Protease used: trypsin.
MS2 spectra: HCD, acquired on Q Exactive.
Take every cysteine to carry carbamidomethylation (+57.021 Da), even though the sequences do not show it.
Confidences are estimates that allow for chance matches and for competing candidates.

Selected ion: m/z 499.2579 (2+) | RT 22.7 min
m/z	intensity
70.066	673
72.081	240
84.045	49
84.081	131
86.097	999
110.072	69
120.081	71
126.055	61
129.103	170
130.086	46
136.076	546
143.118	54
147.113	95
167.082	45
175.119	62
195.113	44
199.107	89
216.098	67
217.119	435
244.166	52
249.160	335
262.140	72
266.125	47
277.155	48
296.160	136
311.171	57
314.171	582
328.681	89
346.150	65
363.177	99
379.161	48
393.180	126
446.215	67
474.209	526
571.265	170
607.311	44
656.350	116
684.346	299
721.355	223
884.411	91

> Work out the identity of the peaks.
{"84.081": "imm. K-NH3", "86.097": "imm. L/I", "129.103": "y1-H2O", "130.086": "y1-NH3", "136.076": "imm. Y", "147.113": "y1", "249.160": "a2", "262.140": "y2", "277.155": "b2", "379.161": "YNT internal", "393.180": "y3", "607.311": "y5", "721.355": "y6", "884.411": "y7"}

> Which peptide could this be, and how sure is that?
LYNTIMDK
Estimated confidence: 0.99
Other candidates: nothing close